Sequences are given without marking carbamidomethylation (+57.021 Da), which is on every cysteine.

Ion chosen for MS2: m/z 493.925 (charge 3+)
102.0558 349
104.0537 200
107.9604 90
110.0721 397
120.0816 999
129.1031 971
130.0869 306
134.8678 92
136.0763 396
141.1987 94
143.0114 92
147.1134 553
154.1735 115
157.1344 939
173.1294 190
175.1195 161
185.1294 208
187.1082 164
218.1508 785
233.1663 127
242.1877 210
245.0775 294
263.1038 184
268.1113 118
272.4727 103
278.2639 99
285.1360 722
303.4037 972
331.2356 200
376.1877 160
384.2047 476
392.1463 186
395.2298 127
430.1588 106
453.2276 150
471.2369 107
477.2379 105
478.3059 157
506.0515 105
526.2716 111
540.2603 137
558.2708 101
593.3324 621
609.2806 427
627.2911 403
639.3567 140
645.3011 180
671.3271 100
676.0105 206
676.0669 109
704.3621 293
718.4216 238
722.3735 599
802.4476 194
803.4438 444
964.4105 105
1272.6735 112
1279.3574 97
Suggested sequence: FHVSSSLEDFIAK
Conf.: 99%
Next best: none found
Mods: none
Elemental formula: C68H102N16O21
Monoisotopic mass: 1478.7405 Da
Neutral mass: 1478.753 Da
Explained peaks: immonium F = 120.0816; y1-H2O = 129.1031; IA-CO internal = 157.1344; y2 = 218.1508; b2 = 285.1360; y5 = 593.3324; y6 = 722.3735; y1 = 147.1134; b3 = 384.2047; b6-H2O = 627.2911; immonium H = 110.0721; immonium E = 102.0558; y1-NH3 = 130.0869; ED internal = 245.0775; y6-H2O = 704.3621; IA internal = 185.1294; y3 = 331.2356; EDF internal = 392.1463; DF internal = 263.1038; b6 = 645.3011; VS internal = 187.1082; DFI internal = 376.1877; y4 = 478.3059; b4-H2O = 453.2276; b5-H2O = 540.2603; b4 = 471.2369; b5 = 558.2708

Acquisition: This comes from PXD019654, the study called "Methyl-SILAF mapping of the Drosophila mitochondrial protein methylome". Biological source: Drosophila melanogaster. Digestion protease: trypsin. Spectra were acquired by HCD fragmentation.